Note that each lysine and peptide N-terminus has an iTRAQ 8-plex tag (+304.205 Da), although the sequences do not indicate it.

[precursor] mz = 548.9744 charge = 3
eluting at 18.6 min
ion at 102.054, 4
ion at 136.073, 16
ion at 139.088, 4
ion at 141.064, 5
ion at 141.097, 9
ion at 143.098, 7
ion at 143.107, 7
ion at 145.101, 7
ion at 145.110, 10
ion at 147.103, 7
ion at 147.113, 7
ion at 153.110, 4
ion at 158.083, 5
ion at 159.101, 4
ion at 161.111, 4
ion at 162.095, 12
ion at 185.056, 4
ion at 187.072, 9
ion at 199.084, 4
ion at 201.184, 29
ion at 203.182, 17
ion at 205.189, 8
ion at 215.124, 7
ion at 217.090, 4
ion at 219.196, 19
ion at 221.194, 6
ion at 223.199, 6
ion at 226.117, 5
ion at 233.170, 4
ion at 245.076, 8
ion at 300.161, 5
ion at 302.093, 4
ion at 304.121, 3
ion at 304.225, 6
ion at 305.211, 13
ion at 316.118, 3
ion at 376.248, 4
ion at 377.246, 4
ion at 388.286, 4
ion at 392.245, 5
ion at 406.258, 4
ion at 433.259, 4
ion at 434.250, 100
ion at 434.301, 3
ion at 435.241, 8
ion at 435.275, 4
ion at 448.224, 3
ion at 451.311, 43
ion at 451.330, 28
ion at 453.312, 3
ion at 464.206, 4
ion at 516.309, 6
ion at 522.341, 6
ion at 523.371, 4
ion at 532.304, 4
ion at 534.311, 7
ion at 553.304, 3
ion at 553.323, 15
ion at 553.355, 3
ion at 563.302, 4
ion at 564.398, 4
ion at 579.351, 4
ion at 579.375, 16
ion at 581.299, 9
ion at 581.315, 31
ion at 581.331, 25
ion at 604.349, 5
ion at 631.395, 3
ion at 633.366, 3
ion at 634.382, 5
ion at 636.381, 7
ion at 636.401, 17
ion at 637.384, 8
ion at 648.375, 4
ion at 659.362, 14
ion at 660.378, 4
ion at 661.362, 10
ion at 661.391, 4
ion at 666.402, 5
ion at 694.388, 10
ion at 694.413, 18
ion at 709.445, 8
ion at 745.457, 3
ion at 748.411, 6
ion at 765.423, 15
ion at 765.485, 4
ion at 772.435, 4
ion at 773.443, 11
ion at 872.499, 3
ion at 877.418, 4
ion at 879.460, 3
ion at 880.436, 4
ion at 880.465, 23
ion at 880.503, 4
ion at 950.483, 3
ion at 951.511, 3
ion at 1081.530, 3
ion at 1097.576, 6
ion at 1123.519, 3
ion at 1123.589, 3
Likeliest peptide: EFLADEGGAK
Certainty: 0.99
Modifications: only the fixed ones | Precursor error: +2.0 ppm | Explained intensity: 38% | Backbone bonds with an ion: 9 of 9 | Taxon: Thermococcus eurythermalis | Measured neutral mass: 1643.901 Da | Order taken from the database: none
Peak assignments: 434.250 -> b1; 451.311 -> y1; 581.331 -> b2; 880.465 -> b5; 694.413 -> b3; 636.401 -> y4; 579.375 -> y3; 765.423 -> b4; 553.323 -> a2; 305.211 -> tag ion; 748.411 -> y5-NH3; 522.341 -> y2; 666.402 -> a3; 563.302 -> b2-H2O; 102.054 -> imm(E); 302.093 -> DEG internal; 406.258 -> a1; 434.301 -> y1-NH3; 951.511 -> y7; 1123.589 -> b8; 316.118 -> ADE internal

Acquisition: The sample is from Thermococcus eurythermalis. Conditions of this sample: strain: A501; material: cells; medium: Thermococcales rich medium; time: mid-exponential phase; mixed conditions: pH 4, pH 7 (control), pH 9; genome: CP008887-CP008888. Protein digestion was performed with trypsin. Recorded on TripleTOF 5600.